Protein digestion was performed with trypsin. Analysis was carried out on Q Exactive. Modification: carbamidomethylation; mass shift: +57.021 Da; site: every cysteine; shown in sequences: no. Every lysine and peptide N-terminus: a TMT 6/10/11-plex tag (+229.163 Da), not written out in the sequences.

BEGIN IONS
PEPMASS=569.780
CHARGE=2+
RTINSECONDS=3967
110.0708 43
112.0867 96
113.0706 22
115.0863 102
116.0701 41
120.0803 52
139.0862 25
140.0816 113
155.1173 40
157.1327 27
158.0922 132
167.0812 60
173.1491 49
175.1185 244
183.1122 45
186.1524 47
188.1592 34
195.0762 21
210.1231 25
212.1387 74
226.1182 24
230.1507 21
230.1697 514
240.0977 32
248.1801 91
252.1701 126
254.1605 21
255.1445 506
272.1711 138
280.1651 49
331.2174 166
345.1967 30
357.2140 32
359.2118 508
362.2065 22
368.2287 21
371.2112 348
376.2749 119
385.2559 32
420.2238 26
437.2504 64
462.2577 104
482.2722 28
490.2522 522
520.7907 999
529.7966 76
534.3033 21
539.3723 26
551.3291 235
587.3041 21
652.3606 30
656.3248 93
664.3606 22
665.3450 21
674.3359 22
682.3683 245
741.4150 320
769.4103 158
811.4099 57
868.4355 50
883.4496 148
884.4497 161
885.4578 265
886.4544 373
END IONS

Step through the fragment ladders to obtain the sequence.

Precursor at m/z 569.780 and 2+, hence neutral mass 1137.545 Da.

y ladder, starting at 19.018 for water plus a proton, read from the C-terminus:
y1 175.1185: +156.1007 = R
y2 272.1711: +97.0526 = P
y3 385.2559: +113.0848 = L/I
The gap from the last y ion to the whole peptide (MH+) is 753.30, which corresponds to a gap of unknown composition

b ions read from the N-terminal end; the starting point is a proton (1.007):
b1 359.2118: +358.2045 = E with the terminal +229.16
b2 490.2522: +131.0404 = M
b3 587.3041: +97.0519 = P

From b 587.3041, y 385.2559 and the neutral mass: 167.00 = S(+79.97)

The sequence assigned to this spectrum is EMPS[Phospho]LPR, and its computed mass is 1137.546 Da. Note that the steps do not separate L from I.

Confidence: 99%
Labelled peaks: 175.1185 y1+ +R, 272.1711 y2+ +P, 385.2559 y3+ +L, 359.2118 b1+ +E, 490.2522 b2+ +M, 587.3041 b3+ +P, 158.0922 y1-NH3+, 254.1605 y2-H2O+, 255.1445 y2-NH3+, 368.2287 y3-NH3+, 551.3291 y5-H3PO4+, 682.3683 y6-H3PO4+, 656.3248 b4-H3PO4+, 769.4103 b5-H3PO4+, 331.2174 a1+, 462.2577 a2+, 520.7907 parent-H3PO4++, 112.0867 imm(R-NH3), 230.1697 whole tag